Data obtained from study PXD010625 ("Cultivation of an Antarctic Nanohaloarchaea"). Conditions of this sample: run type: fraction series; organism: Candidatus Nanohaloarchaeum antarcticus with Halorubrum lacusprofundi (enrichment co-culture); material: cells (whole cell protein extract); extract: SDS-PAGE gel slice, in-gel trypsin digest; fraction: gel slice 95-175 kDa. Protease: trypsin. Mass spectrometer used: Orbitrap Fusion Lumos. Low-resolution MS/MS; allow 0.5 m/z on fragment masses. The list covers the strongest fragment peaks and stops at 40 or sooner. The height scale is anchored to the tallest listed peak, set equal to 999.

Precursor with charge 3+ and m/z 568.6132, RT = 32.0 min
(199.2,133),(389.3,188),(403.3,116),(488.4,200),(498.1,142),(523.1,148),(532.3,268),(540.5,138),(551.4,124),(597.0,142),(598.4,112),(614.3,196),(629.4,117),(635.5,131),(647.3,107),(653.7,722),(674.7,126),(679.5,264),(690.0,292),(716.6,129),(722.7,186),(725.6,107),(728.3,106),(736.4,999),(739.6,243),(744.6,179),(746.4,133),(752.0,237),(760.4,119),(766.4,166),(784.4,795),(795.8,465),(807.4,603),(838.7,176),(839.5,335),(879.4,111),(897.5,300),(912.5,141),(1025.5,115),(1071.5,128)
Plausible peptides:
1. (-17.03)-QATKDAGEIAGFEVER: probable
Modifications: cyclisation to pyroglutamate on the N-terminus
Chemical formula: C73H114N20O27
Calculated monoisotopic mass: 1702.8162 Da
Mass error: +0.9 ppm
Intensity explained: 41%
Backbone bonds with an ion: 7 of 15
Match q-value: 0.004
Measured neutral mass: 1702.818 Da
Residues whose order the peaks leave open: Q1-A6, G7-E8, V14-R16
Peak labels:
- 403.3: y3+
- 532.3: y4+
- 679.5: y5+
- 736.4: y6+
- 807.4: y7+
- 598.4: b6+
- 784.4: b8+
- 897.5: b9+
- 1025.5: b11+
- 766.4: b8-H2O+
- 879.4: b9-H2O+